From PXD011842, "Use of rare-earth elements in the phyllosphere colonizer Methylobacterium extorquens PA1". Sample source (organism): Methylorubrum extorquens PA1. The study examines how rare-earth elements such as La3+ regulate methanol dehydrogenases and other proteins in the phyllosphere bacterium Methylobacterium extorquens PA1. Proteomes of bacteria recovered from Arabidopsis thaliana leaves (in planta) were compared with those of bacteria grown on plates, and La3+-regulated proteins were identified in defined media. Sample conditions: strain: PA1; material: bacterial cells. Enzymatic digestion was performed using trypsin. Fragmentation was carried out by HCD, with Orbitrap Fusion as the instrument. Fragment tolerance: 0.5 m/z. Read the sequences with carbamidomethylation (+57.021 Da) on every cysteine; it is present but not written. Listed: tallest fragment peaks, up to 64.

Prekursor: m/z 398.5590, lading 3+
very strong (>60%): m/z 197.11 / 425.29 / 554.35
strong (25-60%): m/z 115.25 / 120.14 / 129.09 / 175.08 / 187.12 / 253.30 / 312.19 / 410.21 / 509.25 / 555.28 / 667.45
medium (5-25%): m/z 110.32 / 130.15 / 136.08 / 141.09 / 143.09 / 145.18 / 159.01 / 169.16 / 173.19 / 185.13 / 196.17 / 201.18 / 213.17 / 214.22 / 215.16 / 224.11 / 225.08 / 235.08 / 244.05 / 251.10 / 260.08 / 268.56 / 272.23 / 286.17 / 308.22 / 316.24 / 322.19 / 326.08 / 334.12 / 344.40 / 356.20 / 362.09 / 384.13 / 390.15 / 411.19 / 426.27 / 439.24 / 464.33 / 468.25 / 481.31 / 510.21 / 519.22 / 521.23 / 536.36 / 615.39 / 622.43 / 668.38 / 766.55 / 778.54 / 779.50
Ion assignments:
- 175.08: y1
- 214.22: a2
- 224.11: b2-H2O
- 312.19: y2
- 334.12: y5^2+
- 410.21: b4-H2O
- 425.29: y3
- 426.27: y3 iso1
- 509.25: b5-H2O
- 510.21: b5-H2O iso1
- 536.36: y4-H2O
- 554.35: y4
- 555.28: y4 iso1
- 667.45: y5
- 668.38: y5 iso1
- 766.55: y6
Best candidate: QIGEVLEIHR, very strong, 99%
Mods: none | Formula: C52H88N16O16 | Mass error: -1.0 ppm | Intensity explained: 41% | Bonds covered: 6 of 9 | Precursor neutral mass: 1192.655 Da | Residues whose order the peaks leave open: Q1-E4